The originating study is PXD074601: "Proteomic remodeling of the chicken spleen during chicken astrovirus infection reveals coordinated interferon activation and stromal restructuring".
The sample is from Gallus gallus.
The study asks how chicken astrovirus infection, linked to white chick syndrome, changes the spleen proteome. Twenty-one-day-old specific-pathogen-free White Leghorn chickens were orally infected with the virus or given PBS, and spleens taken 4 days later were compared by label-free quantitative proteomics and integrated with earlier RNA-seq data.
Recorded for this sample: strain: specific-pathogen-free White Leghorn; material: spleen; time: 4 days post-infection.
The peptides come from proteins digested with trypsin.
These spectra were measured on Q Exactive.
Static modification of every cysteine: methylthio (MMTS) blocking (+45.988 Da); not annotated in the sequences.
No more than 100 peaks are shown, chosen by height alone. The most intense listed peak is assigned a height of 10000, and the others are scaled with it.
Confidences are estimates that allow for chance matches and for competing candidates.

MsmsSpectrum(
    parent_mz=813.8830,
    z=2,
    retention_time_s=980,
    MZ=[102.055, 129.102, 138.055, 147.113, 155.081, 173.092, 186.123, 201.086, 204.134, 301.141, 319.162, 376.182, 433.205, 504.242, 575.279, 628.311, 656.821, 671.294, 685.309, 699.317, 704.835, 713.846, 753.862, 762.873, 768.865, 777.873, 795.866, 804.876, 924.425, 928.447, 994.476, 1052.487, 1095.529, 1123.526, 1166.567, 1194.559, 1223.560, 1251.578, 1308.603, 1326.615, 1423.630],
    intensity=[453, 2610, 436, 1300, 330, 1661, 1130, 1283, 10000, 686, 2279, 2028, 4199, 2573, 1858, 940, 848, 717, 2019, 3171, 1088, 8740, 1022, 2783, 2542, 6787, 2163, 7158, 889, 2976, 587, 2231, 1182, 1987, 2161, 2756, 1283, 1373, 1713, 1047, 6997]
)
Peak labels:
| m/z | ion |
|---|---|
| 147.113 | y1 +K |
| 204.134 | y2 +G |
| 319.162 | y3 +D |
| 376.182 | y4 +G |
| 433.205 | y5 +G |
| 504.242 | y6 +A |
| 575.279 | y7 +A |
| 928.447 | y11 |
| 628.311 | y15++ |
| 656.821 | y16++ +G |
| 713.846 | y18++ +GG |
| 201.086 | b2 +AE |
| 699.317 | b9 |
| 924.425 | b12 +PGA |
| 1052.487 | b13 +Q |
| 1123.526 | b14 +A |
| 1194.559 | b15 +A |
| 1251.578 | b16 +G |
| 1308.603 | b17 +G |
| 1423.630 | b18 +D |
| 129.102 | y1-H2O |
| 186.123 | y2-H2O |
| 704.835 | y18-H2O++ |
| 173.092 | a2 |
| 1095.529 | a14 |
| 1166.567 | a15 |
| 804.876 | precursor-H2O++ |
| 155.081 | internal PG |
| 102.055 | imm(E) |
Peptide call: AEGGGGGGRPGAQAAGGDGK 99%
Modified residues: none | Elemental formula: C63H103N25O26 | Mass error: +0.5 ppm | Matched intensity: 78% | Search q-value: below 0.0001 | Protein: Heterogeneous nuclear ribonucleoprotein U (HNRNPU, A0A8V0XYP5) | Species: Gallus gallus | Order taken from the database: A1-E2, G6-R9, P10-A12